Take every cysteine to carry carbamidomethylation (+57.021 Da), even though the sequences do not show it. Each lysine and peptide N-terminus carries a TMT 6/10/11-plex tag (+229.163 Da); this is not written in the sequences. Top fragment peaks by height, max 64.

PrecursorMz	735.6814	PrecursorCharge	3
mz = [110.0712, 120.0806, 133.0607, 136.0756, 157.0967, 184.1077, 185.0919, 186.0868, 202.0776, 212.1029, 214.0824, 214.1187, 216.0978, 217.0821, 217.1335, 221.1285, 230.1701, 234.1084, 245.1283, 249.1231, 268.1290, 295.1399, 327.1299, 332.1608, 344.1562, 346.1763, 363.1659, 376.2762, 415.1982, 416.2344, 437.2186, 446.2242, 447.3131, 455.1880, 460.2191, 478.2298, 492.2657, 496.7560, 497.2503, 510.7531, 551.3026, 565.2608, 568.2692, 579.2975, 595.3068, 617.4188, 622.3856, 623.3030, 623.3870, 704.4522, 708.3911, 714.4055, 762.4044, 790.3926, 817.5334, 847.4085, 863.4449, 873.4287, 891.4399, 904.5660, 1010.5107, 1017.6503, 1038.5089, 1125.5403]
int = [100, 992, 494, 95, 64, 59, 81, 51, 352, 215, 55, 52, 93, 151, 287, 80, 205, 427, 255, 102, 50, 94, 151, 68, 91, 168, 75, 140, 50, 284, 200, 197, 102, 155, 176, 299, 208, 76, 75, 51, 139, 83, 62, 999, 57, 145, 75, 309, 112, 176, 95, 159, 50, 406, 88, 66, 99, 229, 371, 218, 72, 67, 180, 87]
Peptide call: GEYPNTFSSGSANVSPFTN (confidence 0.99)
Modified residues: only the fixed ones
Precursor neutral mass: 2204.022 Da
Peptide ends: one end was not made by the enzyme
Explained peaks:
579.2975	b3
120.0806	imm F
133.0607	y1
234.1084	y2
790.3926	b5
891.4399	b6
478.2298	y4
217.1335	int PF-CO
416.2344	b2
245.1283	int PF
873.4287	b6-H2O
212.1029	int PN
230.1701	whole tag
1038.5089	b7
460.2191	y4-H2O
346.1763	int PFT
217.0821	y2-NH3
551.3026	a3
249.1231	int TF
863.4449	a6
136.0756	imm Y
216.0978	y2-H2O
1125.5403	b8
565.2608	y5
185.0919	int SP
221.1285	int TF-CO
363.1659	y3-H2O
1010.5107	a7
332.1608	int SPF
157.0967	int SP-CO
184.1077	int PN-CO
214.1187	int NV
186.0868	int AN

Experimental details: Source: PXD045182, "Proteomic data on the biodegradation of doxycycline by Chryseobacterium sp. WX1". The biological material was derived from Chryseobacterium sp. P567. Sample conditions: strain: WX1; material: cells; time: 24 h; medium: doxycycline degradation medium. For digestion, trypsin was used. The fragmentation method was HCD, and the measurements were made on Orbitrap Exploris 480.